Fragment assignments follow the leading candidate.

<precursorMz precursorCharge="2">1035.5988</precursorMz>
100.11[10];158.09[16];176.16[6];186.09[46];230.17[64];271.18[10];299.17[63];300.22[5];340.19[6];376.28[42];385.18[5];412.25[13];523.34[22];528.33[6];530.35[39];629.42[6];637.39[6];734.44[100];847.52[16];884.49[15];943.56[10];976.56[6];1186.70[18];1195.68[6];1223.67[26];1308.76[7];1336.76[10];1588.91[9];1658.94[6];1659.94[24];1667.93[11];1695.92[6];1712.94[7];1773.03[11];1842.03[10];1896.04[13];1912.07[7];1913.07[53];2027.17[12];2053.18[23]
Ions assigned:
y1: 376.28
y2: 523.34
y3: 637.39
y4: 734.44
y5: 847.52
y6: 976.56
y8: 1186.70
y13: 1658.94
b2: 186.09
b3: 299.17
b4: 412.25
b9: 884.49
b12: 1223.67
b13: 1336.76
a2: 158.09
a3: 271.18
a12: 1195.68
a13: 1308.76
internal PIE: 340.19
cleaved tag: 230.17
Peptide call: NAIIATGSRPIEIPNFK[TMT6plex] [0.99]
Formula: C91[13C]4H157N24[15N]O26 | Explained intensity: 65% | Backbone bonds with an ion: 10 of 16 | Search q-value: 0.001 | Neutral mass: 2069.183 Da | Residues the ladder does not order: N1-A2, A5-R9, P10-I11

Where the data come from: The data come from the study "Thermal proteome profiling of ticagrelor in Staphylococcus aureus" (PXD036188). Biological source: Staphylococcus aureus. Experimental condition: tmt mix: ticagrelor doses and temperatures (2D thermal proteome profiling). Proteins were subjected to digestion with trypsin. Instrument used: Q Exactive.